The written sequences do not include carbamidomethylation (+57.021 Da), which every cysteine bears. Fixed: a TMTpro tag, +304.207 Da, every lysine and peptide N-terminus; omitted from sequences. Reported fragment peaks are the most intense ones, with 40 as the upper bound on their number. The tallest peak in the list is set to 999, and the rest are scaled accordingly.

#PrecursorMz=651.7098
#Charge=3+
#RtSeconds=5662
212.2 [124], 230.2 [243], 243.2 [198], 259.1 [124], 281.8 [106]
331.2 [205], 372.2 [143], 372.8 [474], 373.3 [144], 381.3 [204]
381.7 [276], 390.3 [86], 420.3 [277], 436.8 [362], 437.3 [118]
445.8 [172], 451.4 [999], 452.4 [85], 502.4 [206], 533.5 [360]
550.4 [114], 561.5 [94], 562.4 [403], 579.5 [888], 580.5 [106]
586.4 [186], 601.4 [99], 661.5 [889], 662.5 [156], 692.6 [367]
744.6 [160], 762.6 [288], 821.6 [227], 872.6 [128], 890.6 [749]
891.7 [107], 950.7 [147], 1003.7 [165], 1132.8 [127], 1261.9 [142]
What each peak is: {"420.3": "b1", "436.8": "b5-H2O++", "445.8": "b5++", "451.4": "y1", "452.4": "y1 M+1", "502.4": "b6++", "533.5": "b2", "561.5": "y2-H2O", "562.4": "y2-NH3", "579.5": "y2", "580.5": "y2 M+1", "661.5": "b3", "662.5": "b3 M+1", "692.6": "y3", "744.6": "b4-H2O", "762.6": "b4", "821.6": "y4", "872.6": "b5-H2O", "890.6": "b5", "891.7": "b5 M+1", "950.7": "y5", "1003.7": "b6", "1132.8": "b7", "1261.9": "b8"}
Possible sequences:
  DLQTQLEELQK (confidence 99%)
Explained intensity: 73% | Backbone bonds with an ion: 10 of 10 | Observed mass: 1952.108 Da

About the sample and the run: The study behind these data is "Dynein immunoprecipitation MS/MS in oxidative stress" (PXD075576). The origin of the sample is Homo sapiens. Dynein immunoprecipitation; on-bead reduction, alkylation, trypsin digestion; TMTpro 18plex labelling, pooled, high-pH reverse-phase fractionation; nanoLC C18 on Orbitrap Eclipse with FAIMS (three compensation voltages), real-time search SPS-MS3 reporter quantification. Cleavage enzyme: trypsin. Acquisition: HCD on Orbitrap Eclipse. The fragment scans are low resolution (about ±0.5 m/z).